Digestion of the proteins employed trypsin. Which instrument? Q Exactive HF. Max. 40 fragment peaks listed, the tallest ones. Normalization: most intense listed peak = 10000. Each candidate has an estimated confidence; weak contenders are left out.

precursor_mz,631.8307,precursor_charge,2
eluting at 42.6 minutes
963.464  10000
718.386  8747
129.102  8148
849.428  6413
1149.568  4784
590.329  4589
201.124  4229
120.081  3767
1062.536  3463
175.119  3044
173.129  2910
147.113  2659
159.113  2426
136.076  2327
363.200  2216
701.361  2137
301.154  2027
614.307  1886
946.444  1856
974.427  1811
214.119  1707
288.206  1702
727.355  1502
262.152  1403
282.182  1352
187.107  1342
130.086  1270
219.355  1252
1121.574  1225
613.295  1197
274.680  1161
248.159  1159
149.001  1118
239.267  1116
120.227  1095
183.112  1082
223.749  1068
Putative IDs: {"ISVNMQQVTSR": "confident, 99%"}
Monoisotopic mass: 1261.6449 Da | Mass error: +1.6 ppm | Share of listed intensity explained: 65% | Cleavages seen: 9 of 10 | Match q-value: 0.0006 | Neutral mass: 1261.647 Da | Residues whose order the peaks leave open: Q7-V8
Peak annotations: [(963.464, "y8"), (718.386, "y6"), (849.428, "y7"), (1149.568, "y10"), (590.329, "y5"), (201.124, "b2"), (1062.536, "y9"), (175.119, "y1"), (173.129, "a2"), (159.113, "int. SV-CO"), (363.200, "y3"), (701.361, "y6-NH3"), (301.154, "int. SVN"), (946.444, "y8-NH3"), (214.119, "int. VN"), (262.152, "y2"), (282.182, "b3-H2O"), (187.107, "int. SV"), (183.112, "b2-H2O")]